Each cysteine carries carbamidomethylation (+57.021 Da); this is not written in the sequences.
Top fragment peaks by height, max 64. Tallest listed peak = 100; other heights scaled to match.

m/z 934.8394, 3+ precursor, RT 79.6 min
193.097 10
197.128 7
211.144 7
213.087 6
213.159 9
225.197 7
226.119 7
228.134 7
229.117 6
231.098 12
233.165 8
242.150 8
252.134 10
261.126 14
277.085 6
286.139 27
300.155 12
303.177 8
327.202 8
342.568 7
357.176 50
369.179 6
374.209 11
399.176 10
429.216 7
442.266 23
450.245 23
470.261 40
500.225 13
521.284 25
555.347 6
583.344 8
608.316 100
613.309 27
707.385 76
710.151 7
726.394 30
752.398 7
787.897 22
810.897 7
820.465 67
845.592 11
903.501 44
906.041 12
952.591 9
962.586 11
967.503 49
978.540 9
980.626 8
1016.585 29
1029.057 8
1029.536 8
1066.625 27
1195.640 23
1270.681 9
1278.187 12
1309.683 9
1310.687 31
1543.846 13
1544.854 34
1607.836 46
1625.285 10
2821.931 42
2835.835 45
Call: AIDGLITNFHLPESTLLM(ox)LVSAFAGR 0.99
Precursor mass error: +6.3 ppm; Intensity explained: 60%; Bonds covered: 13 of 25; Protein: S-adenosylmethionine:tRNA ribosyltransferase-isomerase (queA, L7VRV4); Location: 329-354; Taxon: Thermoclostridium stercorarium; Neutral mass: 2801.496 Da
Assigned peaks: y3 +AGR (303.177), y4 +F (450.245), y5 +A (521.284), y6 +S (608.316), y7 +V (707.385), y8 +L (820.465), y9 +M(ox) (967.503), y15 (1607.836), y24++ (1309.683), b3 +AID (300.155), b4 +G (357.176), b5 +L (470.261), b6 +I (583.344), b11 (1195.640), y9-CH4SO (903.501), y10-CH4SO (1016.585), y15-CH4SO (1543.846), a5 (442.266), a6 (555.347), internal LP (211.144), internal LV (213.159), internal ID (229.117), internal LM(ox) (261.126), internal IDG (286.139), internal LLM(ox) (374.209), internal NFH (399.176), internal TNFH (500.225)

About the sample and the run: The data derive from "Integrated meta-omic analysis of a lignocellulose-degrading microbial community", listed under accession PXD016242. Conditions of this sample: organism: SEM1b microbial consortium (Ruminiclostridium thermocellum, Coprothermobacter proteolyticus, Methanothermobacter thermautotrophicus and others); material: cells from culture; medium: spruce cellulose medium; time: 23 h. The digestion used trypsin. How were the spectra acquired? On Q Exactive, using HCD.